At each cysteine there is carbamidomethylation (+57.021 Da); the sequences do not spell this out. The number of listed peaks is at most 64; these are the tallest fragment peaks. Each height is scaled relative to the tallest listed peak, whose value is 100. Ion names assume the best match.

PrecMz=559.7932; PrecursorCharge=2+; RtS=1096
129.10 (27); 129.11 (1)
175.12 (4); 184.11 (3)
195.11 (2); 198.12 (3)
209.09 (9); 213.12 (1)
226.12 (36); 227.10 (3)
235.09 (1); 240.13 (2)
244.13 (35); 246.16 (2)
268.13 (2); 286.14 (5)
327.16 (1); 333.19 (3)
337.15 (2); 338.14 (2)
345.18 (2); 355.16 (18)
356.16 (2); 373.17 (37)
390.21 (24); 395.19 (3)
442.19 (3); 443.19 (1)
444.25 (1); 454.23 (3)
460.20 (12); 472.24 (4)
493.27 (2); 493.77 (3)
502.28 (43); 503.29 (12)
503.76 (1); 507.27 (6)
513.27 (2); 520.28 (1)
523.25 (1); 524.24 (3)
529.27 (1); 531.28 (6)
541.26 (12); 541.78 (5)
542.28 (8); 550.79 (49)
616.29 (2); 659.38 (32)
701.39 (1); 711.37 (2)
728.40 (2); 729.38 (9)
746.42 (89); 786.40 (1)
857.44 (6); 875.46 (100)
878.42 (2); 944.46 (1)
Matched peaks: 175.12: y1 | 246.16: y2 | 333.19: y3 | 390.21: y4 | 503.29: y5 | 659.38: y7 | 746.42: y8 | 875.46: y9 | 502.28: y10²⁺ | 244.13: b2 | 373.17: b3 | 460.20: b4 | 616.29: b6 | 729.38: b7 | 786.40: b8 | 728.40: y8-H2O | 857.44: y9-H2O | 493.27: y10-H2O²⁺ | 493.77: y10-NH3²⁺ | 226.12: b2-H2O | 227.10: b2-NH3 | 355.16: b3-H2O | 442.19: b4-H2O | 541.26: b5-H2O | 711.37: b7-H2O | 345.18: a3 | 701.39: a7 | 550.79: precursor-H2O²⁺ | 444.25: int(KESV) | 129.11: R immonium
Candidate sequences:
1) DKESVGLGSAR | secure, 99%
Modifications: none
Monoisotopic mass: 1117.5728 Da
Cleavages seen: 9 of 10
Stretches of unproven order: V5-G6

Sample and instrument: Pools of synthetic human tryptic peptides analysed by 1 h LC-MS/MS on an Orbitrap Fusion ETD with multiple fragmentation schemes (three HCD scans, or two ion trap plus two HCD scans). The sample: run type: standard. MS/MS fragmentation: HCD. Material: synthetic peptides.